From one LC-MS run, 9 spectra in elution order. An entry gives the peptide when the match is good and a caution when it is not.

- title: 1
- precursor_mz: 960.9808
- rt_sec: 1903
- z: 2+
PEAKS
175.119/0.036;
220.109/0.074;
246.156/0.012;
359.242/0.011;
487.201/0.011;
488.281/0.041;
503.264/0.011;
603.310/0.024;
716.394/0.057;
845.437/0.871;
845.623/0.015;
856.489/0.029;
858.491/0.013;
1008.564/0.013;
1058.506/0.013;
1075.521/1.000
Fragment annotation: -
ID: unassigned

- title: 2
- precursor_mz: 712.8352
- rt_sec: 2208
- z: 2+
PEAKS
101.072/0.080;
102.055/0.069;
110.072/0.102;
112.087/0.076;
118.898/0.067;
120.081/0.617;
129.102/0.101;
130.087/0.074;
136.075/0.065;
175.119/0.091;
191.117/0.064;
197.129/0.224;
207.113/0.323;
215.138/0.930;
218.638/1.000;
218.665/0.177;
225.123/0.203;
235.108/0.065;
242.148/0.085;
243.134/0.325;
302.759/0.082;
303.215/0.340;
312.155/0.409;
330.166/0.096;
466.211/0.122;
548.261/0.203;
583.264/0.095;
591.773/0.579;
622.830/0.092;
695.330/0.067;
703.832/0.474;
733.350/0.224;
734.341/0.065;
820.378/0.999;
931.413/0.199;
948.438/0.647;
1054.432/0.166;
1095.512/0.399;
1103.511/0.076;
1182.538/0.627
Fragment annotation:
mz,ion
101.072,Imm-Q
102.055,a1
112.087,Imm-R-NH3
120.081,Imm-F
129.102,y1-H2O
130.087,y1-NH3
207.113,internal SF-CO
215.138,a2
225.123,b2-H2O
235.108,internal SF
243.134,b2
303.215,y2
312.155,b3-H2O
330.166,b3
466.211,y7-NH3++
548.261,y8++
583.264,y9-NH3++
591.773,y9++
703.832,prec-H2O++
733.350,y5
820.378,y6
931.413,y7-NH3
948.438,y7
1095.512,y8
1182.538,y9
ID: ELSFQSE[+57.0215]EDRK
Probability correct: 35%
Close rivals: ELSFQSEE[+57.0215]DRK, 35%; ELSFQSEED[+57.0215]RK, 10%
Positional isomers that this scan does not fully resolve.

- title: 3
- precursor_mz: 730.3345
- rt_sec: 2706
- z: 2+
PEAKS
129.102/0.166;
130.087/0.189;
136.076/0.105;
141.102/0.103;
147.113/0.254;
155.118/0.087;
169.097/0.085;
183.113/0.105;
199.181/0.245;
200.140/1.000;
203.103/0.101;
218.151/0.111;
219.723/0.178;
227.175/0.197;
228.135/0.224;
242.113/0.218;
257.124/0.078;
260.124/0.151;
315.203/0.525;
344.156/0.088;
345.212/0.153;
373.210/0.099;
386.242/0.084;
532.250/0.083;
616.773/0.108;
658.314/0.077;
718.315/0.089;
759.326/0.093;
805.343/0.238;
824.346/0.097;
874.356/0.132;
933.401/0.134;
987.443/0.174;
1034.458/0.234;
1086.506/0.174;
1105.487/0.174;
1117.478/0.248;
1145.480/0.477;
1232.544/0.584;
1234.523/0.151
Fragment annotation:
mz,ion
129.102,y1-H2O
130.087,y1-NH3
136.076,Imm-Y
141.102,internal AP-CO
147.113,y1
169.097,internal AP
200.140,a2
218.151,y2
228.135,b2
315.203,y3
386.242,y4
616.773,y12++
824.346,b8
1117.478,a11
1145.480,b11
1232.544,y12
ID: NISGSDIDSYAPAK + a sodium ion in place of a proton (+21.982 Da) (site open)
Probability correct: 40%

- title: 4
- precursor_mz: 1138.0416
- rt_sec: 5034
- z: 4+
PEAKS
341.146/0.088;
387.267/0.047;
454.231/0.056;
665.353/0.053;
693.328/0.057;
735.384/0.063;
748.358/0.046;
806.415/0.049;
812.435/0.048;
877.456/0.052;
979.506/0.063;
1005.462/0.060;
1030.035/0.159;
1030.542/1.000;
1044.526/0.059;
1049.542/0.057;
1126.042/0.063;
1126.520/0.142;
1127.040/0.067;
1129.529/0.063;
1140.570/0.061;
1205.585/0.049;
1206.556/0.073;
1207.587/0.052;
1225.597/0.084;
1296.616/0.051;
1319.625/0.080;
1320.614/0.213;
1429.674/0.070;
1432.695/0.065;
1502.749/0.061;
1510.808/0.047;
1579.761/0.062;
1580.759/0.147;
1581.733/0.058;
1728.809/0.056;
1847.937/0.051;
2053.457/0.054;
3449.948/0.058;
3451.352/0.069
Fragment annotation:
mz,ion
387.267,y3
665.353,y5
812.435,y6
1126.042,b18++
1205.585,y21++
1207.587,b31+++
1225.597,y10
1429.674,y12
1579.761,b27-NH3++
ID: YKPISHYPQC[+57.0215]TNDLSFWLPQDIEVDAGFSPNDFYDLVR with an M+2 precursor
Probability correct: 50%
Close rivals: YKPISHYPQC[+57.0215]TN[+0.9840]DLSFWLPQDIEVDAGFSPNDFYDLVR with an M+1 precursor, 10%
Either deamidation, or the instrument picked a heavier isotope.

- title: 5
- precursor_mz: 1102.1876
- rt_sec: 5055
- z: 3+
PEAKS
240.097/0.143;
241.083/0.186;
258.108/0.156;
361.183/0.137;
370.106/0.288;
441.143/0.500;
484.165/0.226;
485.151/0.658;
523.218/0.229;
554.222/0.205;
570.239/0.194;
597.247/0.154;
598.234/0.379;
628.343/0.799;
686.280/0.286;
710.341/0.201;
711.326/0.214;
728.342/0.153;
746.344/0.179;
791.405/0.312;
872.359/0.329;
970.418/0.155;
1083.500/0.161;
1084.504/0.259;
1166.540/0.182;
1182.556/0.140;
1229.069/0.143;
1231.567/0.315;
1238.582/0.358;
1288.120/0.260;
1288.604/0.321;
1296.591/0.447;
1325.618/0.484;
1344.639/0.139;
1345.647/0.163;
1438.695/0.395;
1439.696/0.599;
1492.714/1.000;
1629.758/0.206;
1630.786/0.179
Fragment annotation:
mz,ion
240.097,b2-H2O
241.083,b2-NH3
258.108,b2
484.165,b4-H2O
485.151,b4-NH3
523.218,y4
597.247,b5-H2O
598.234,b5-NH3
686.280,y5
710.341,b6-H2O
711.326,b6-NH3
728.342,b6
872.359,y6
1083.500,b9-H2O
1084.504,y8
1231.567,y20++
1288.120,y21++
1296.591,y10
1344.639,y22++
1492.714,y12
1629.758,y13
ID: QEEDLLIMEC[+57.0215]VLEAHPVPDIVWYC[+57.0215]SEK with an M+2 precursor
Probability correct: 90%

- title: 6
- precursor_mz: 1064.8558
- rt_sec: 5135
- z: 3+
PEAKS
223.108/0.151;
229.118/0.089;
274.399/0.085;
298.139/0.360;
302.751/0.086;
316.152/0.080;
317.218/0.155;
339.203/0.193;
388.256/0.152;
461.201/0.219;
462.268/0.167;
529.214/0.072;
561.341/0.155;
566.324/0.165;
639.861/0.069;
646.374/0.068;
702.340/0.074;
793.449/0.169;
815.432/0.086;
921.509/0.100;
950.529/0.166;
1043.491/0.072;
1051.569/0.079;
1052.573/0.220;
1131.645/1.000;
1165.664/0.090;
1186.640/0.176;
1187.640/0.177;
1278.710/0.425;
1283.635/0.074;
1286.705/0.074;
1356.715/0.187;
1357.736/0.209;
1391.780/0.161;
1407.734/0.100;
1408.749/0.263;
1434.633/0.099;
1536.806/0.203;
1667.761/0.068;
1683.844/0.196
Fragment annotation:
mz,ion
229.118,b2
298.139,b3-H2O
316.152,b3
317.218,y3
339.203,internal PLQ
461.201,b4-H2O
566.324,y10++
639.861,y11++
646.374,y6
793.449,y7
921.509,y8
950.529,y16-H2O++
1131.645,y10
1278.710,y11
1391.780,y12
ID: DISYFEDENC[+57.0215]REQLLFPLQFSELLGK with an M+2 precursor
Probability correct: 70%
Close rivals: DISYFEDEN[+0.9840]C[+57.0215]REQLLFPLQFSELLGK with an M+1 precursor, 15%
Either deamidation, or the instrument picked a heavier isotope.

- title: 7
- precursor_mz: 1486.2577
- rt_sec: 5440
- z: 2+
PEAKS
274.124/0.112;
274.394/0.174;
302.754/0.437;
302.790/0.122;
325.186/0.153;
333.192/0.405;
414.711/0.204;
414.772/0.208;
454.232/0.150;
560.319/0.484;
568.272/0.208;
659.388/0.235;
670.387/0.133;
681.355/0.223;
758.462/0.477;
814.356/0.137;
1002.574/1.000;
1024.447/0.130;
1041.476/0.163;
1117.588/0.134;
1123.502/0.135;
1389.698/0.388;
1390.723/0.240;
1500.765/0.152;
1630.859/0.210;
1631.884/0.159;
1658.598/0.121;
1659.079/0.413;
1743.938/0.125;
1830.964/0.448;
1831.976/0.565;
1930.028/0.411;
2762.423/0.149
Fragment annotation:
mz,ion
325.186,internal PLN
333.192,y2
454.232,internal PLNE
560.319,y4
568.272,internal PLNEN
659.388,y5
670.387,internal PFVVNI
681.355,internal PLNENI
758.462,y6
814.356,b7
1002.574,y8
1024.447,b9-NH3
1041.476,b9
1117.588,y9
1123.502,b10-NH3
1389.698,y12
1500.765,y13-NH3
1630.859,y14
1743.938,y15
1830.964,y16
1831.976,y16 iso1
1930.028,y17
ID: NMDPLNENIVSLLQGSQDPFVVNIWK with an M+1 precursor
Probability correct: 90%

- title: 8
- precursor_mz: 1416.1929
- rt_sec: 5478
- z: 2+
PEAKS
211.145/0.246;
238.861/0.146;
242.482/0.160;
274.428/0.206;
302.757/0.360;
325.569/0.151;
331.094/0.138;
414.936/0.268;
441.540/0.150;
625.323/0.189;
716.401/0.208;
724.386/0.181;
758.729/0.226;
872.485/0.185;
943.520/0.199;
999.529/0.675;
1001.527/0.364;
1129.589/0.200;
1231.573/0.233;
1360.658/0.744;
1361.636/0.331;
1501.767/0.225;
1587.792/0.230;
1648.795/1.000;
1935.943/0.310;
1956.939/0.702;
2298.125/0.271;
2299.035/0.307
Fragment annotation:
mz,ion
716.401,y6
1001.527,y9
1231.573,y11
1956.939,y17
2298.125,y20
ID: DVESTPLMPWSEIIDDGLDDVVVER with an M+2 precursor
Probability correct: 60%

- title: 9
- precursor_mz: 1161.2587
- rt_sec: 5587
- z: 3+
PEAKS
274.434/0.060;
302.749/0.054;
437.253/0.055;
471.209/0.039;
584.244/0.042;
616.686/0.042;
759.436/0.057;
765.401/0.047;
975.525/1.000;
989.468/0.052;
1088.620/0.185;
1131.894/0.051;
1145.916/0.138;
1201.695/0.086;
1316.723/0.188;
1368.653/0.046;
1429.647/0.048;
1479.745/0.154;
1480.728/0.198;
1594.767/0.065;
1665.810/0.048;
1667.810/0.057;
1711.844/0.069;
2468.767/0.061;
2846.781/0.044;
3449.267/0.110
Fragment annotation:
mz,ion
437.253,y3
765.401,y6
975.525,y8
989.468,b9
1088.620,y9
1201.695,y10
1316.723,y11
1368.653,b12
ID: GFDC[+57.0215]VSPLLHELTLQAM[+15.9949]AYDLLPIVNDVYR with an M+3 precursor
Probability correct: 85%

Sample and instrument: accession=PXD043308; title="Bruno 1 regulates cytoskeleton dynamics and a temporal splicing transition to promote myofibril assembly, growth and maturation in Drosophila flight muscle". The sample was obtained from Drosophila melanogaster. Conditions of this sample: material: flight muscle. The peptides result from digestion with trypsin. The instrument was Q Exactive HF, and the fragmentation method was HCD.